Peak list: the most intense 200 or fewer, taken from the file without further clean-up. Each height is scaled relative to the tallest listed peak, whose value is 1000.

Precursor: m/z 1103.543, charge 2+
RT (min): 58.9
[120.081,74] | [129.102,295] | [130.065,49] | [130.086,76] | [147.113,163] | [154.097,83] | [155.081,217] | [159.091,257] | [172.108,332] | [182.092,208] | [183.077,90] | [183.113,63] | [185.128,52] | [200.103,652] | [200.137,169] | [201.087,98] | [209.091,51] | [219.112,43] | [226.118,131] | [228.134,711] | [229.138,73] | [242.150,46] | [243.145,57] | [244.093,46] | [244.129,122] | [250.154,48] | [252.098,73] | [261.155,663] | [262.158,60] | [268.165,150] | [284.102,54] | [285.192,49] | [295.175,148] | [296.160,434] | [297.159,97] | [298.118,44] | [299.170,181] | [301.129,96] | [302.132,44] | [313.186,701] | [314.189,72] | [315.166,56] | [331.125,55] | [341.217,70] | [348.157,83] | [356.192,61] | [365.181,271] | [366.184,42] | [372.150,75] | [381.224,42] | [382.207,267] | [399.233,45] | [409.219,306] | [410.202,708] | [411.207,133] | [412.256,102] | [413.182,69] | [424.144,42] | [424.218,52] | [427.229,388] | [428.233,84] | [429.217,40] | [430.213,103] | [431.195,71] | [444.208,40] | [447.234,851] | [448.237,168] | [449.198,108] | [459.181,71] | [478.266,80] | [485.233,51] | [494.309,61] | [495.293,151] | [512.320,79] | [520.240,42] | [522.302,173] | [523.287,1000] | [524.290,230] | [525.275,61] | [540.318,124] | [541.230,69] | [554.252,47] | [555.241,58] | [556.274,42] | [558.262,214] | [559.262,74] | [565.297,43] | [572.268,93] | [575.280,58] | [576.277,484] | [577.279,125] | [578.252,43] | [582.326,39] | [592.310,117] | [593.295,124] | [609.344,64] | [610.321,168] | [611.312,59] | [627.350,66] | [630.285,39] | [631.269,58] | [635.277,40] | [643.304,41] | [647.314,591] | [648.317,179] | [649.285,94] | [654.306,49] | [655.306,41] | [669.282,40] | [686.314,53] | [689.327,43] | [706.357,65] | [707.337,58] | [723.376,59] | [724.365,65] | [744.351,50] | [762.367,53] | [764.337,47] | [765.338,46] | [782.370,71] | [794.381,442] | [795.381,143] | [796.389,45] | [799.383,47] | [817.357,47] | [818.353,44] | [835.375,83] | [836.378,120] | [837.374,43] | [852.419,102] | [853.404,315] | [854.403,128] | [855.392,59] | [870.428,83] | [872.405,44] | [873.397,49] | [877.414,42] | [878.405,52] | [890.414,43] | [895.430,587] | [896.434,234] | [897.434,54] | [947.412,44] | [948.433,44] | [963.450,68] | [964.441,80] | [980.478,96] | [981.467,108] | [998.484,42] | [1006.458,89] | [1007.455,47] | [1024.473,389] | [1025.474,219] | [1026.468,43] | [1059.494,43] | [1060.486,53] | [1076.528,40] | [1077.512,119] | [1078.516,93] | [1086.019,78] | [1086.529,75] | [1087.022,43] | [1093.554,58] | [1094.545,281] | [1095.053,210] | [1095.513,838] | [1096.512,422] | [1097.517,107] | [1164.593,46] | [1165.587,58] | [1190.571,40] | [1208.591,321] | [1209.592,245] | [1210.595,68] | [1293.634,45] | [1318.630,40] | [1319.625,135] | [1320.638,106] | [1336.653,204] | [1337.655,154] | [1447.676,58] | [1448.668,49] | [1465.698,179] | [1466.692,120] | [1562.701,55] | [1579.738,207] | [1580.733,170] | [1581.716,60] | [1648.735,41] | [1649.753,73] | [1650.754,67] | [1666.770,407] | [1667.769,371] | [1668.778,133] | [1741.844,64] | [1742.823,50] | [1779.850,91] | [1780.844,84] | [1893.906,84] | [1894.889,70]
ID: QALNLSNEQLAETFAEWNK, confident
Formula: C97H148N26O33
Cleavages seen: 17 of 18
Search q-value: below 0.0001
Measured neutral mass: 2205.071 Da
Explained peaks: 120.08 immonium F; 129.10 y1-H2O; 130.09 y1-NH3; 147.11 y1; 159.09 immonium W; 172.11 a2; 182.09 b2-H2O; 183.08 b2-NH3; 185.13 internal AL; 200.10 b2; 200.14 internal LN-CO; 201.09 internal AE; 219.11 internal FA; 228.13 internal LN; 229.14 internal LN iso1; 242.15 internal QL; 243.15 y2-H2O; 244.09 internal NE; 244.13 y2-NH3; 261.16 y2; 262.16 y2 iso1; 285.19 a3; 295.18 b3-H2O; 296.16 b3-NH3; 299.17 internal ALN; 301.13 internal WN; 302.13 internal AET; 313.19 b3; 314.19 b3 iso1; 315.17 internal NLS; 331.13 internal SNE; 341.22 internal LNL; 348.16 internal FAE; 372.15 internal NEQ; 399.23 a4; 409.22 b4-H2O; 410.20 b4-NH3; 411.21 b4-NH3 iso1; 412.26 internal ALNL; 427.23 b4; 428.23 b4 iso1; 444.21 internal LSNE; 447.23 y3; 448.24 y3 iso1; 459.18 internal SNEQ; 485.23 internal NEQL; 512.32 a5; 522.30 b5-H2O; 523.29 b5-NH3; 524.29 b5-NH3 iso1; 540.32 b5; 558.26 y4-H2O; 559.26 y4-H2O iso1; 576.28 y4; 577.28 y4 iso1; 610.32 b6-NH3; 627.35 b6; 630.29 y5-NH3; 647.31 y5; 648.32 y5 iso1; 723.38 b7-H2O; 724.37 b7-NH3; 794.38 y6; 795.38 y6 iso1; 796.39 y6 iso2; 852.42 b8-H2O; 853.40 b8-NH3; 854.40 b8-NH3 iso1; 870.43 b8; 877.41 y7-H2O; 878.41 y7-NH3; 895.43 y7; 896.43 y7 iso1; 897.43 y7 iso2; 980.48 b9-H2O; 981.47 b9-NH3; 998.48 b9; 1006.46 y8-H2O; 1007.46 y8-H2O iso1; 1024.47 y8; 1025.47 y8 iso1; 1026.47 y8 iso2; 1093.55 b10-H2O; 1094.55 p-H2O++; 1095.05 p-H2O++ iso1; 1095.51 y9; 1096.51 y9 iso1; 1097.52 y9 iso2; 1164.59 b11-H2O; 1165.59 b11-NH3; 1208.59 y10; 1209.59 y10 iso1; 1210.60 y10 iso2; 1293.63 b12-H2O; 1318.63 y11-H2O; 1319.63 y11-NH3; 1320.64 y11-NH3 iso1; 1336.65 y11; 1337.66 y11 iso1; 1447.68 y12-H2O; 1448.67 y12-H2O iso1; 1465.70 y12; 1466.69 y12 iso1; 1562.70 y13-NH3; 1579.74 y13; 1580.73 y13 iso1; 1649.75 y14-NH3; 1650.75 y14-NH3 iso1; 1666.77 y14; 1667.77 y14 iso1; 1668.78 y14 iso2; 1741.84 b16-H2O; 1742.82 b16-NH3; 1779.85 y15; 1780.84 y15 iso1; 1893.91 y16

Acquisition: The digest was prepared with trypsin. Peptides were fragmented with HCD and the spectra were recorded on Q Exactive.